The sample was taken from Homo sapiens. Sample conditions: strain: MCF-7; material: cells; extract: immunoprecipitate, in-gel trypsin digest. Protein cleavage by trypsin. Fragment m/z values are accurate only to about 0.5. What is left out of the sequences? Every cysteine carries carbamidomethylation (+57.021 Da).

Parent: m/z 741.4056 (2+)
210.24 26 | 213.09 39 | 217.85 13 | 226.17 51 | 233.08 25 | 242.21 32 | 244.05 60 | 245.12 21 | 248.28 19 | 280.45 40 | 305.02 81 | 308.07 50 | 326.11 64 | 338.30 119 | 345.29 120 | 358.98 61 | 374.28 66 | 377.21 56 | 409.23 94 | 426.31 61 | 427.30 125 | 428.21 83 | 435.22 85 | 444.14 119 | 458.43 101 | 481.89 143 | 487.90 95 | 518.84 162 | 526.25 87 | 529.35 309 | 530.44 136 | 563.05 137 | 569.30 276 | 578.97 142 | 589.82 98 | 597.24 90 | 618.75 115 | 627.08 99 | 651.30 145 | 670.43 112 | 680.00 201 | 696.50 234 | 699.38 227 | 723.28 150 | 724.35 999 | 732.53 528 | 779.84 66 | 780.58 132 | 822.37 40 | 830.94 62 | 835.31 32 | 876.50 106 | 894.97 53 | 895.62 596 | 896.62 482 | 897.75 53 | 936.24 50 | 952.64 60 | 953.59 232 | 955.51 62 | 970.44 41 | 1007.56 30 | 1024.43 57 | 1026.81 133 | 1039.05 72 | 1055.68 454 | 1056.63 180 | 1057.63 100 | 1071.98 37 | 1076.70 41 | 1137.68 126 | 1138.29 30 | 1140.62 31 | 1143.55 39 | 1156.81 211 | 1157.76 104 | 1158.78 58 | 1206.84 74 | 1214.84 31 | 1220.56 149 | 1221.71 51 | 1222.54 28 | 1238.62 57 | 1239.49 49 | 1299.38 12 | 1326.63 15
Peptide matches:
* [Delta:H(2)C(2)]-EGLTCPVGIALTPK (0.75)
Observed mass: 1480.797 Da
Explained peaks: 213.09: b2 | 226.17: y2-H2O | 326.11: b3 | 345.29: y3 | 409.23: b4-H2O | 427.30: b4 | 458.43: y4 | 529.35: y5 | 530.44: y5 iso1 | 569.30: b5-H2O | 578.97: y11++ | 699.38: y7 | 732.53: prec-H2O++ | 780.58: y8-H2O | 822.37: b8-H2O | 895.62: y9 | 953.59: b9 | 1007.56: b10-NH3 | 1055.68: y10 | 1056.63: y10 iso1 | 1137.68: b11 | 1156.81: y11 | 1157.76: y11 iso1 | 1238.62: b12 | 1239.49: b12 iso1